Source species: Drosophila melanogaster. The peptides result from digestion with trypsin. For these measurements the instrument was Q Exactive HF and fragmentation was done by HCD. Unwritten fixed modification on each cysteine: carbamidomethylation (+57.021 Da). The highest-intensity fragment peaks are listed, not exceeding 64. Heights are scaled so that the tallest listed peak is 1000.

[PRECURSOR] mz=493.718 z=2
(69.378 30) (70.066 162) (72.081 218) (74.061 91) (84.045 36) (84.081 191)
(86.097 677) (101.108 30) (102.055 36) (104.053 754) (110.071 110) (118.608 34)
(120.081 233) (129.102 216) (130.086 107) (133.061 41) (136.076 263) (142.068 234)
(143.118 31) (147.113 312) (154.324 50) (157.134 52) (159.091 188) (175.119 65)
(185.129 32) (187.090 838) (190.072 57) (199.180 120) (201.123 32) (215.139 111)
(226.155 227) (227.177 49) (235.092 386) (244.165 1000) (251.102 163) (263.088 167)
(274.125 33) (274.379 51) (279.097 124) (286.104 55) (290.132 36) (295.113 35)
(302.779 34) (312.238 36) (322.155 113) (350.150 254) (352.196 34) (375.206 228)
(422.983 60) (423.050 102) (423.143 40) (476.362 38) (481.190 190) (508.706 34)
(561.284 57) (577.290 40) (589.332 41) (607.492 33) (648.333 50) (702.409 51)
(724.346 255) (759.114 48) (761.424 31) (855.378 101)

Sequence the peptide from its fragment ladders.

Converting the precursor at m/z 493.718 (2+) to neutral mass gives 985.421 Da.

y ladder, starting at 19.018 for water plus a proton, read from the C-terminus:
y1 147.113: +128.095 = K
y2 244.165: +97.052 = P
y3 375.206: +131.041 = M
y4 561.284: +186.078 = W
y5 724.346: +163.062 = Y
From: last y ion; to: whole peptide (MH+); difference: 262.08 = a gap that could be D + F, or M + M

These steps get as far as [gap 262.08]YWMPK, leaving the gaps open.

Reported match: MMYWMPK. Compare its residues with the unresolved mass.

The gap of 262.08 is MM, calculated 262.081.
Whole peptide: calculated 985.422 Da, measured 985.421.

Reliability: near certain, 99%
Interpreted peaks: 244.165 (y2); 104.053 (M immonium); 235.092 (a2); 147.113 (y1); 136.076 (Y immonium); 724.346 (y5); 350.150 (YW internal); 375.206 (y3); 226.155 (y2-H2O); 129.102 (y1-H2O); 84.081 (K-NH3 immonium); 481.190 (MYW internal); 159.091 (W immonium); 263.088 (b2); 70.066 (P immonium); 322.155 (YW-CO internal); 130.086 (y1-NH3); 561.284 (y4); 295.113 (MY internal); 101.108 (K immonium)